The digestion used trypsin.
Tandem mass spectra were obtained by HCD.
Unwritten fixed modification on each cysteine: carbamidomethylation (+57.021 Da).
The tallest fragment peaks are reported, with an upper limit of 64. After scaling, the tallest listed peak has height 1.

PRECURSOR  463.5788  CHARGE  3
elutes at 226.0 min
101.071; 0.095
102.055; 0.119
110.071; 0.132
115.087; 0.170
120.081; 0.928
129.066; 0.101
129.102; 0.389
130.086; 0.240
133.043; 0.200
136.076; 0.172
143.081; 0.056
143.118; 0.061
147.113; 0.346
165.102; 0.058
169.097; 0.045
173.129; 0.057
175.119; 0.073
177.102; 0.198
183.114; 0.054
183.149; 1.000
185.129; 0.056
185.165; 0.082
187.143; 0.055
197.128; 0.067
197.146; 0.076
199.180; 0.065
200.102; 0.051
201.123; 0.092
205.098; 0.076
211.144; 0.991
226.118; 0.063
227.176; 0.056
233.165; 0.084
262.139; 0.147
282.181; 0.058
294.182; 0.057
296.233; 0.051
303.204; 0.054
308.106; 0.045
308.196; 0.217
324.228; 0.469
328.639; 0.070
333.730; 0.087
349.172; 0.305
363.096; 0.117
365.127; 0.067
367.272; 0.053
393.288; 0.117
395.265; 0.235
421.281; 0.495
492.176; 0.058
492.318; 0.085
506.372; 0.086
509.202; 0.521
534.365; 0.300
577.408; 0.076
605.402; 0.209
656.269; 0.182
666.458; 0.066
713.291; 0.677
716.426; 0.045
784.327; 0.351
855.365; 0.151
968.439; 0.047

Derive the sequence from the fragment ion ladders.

Taking the precursor at m/z 463.5788 with its charge of 3+, we get a neutral mass of 1387.715 Da.

y series | from C-terminus | start H2O + H+ (19.018):
y1 147.113: +128.095 = K
y2 262.139: +115.026 = D
y3 349.172: +87.033 = S
y4 509.202: +160.030 = C(+57.02)
y5 656.269: +147.067 = F
y6 713.291: +57.022 = G
y7 784.327: +71.036 = A
y8 855.365: +71.038 = A
Step from the last y ion to MH+: 533.36 = a stretch of undetermined residues

Series: b; read from: N-terminus; start: a proton (1.007):
b2 211.144: +210.137 = possibly L/I + P
b3 308.196: +97.052 = P
b4 421.281: +113.085 = L/I
b5 534.365: +113.084 = L/I
b6 605.402: +71.037 = A

What the steps support is <gap 210.137>PLLAAGFCSDK; they leave the rest open. Each L may be isoleucine.

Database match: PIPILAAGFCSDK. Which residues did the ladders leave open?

The gap of 210.137 is PI, calculated 210.137.
Total: 1387.717 Da calculated, 1387.715 Da from the precursor.

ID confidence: 99%
Identified fragments: int AG-CO at 101.07; int AA-CO at 115.09; imm(F) at 120.08; int AG at 129.07; y1-H2O at 129.10; y1-NH3 at 130.09; imm(C(cam)) at 133.04; int AA at 143.08; y1 at 147.11; int GF-CO at 177.10; a2 at 183.15; int LA at 185.13; int IL-CO at 199.18; int AAG at 200.10; int GF at 205.10; b2 at 211.14; int IL at 227.18; y2 at 262.14; int FC at 308.11; b3 at 308.20; int IPI at 324.23; y5²⁺ at 328.64; y3 at 349.17; int CSD at 363.10; int GFC at 365.13; a4 at 393.29; int PILA at 395.27; b4 at 421.28; y4-NH3 at 492.18; a5 at 506.37; y4 at 509.20; b5 at 534.37; a6 at 577.41; b6 at 605.40; y5 at 656.27; y6 at 713.29; y7 at 784.33; y8 at 855.37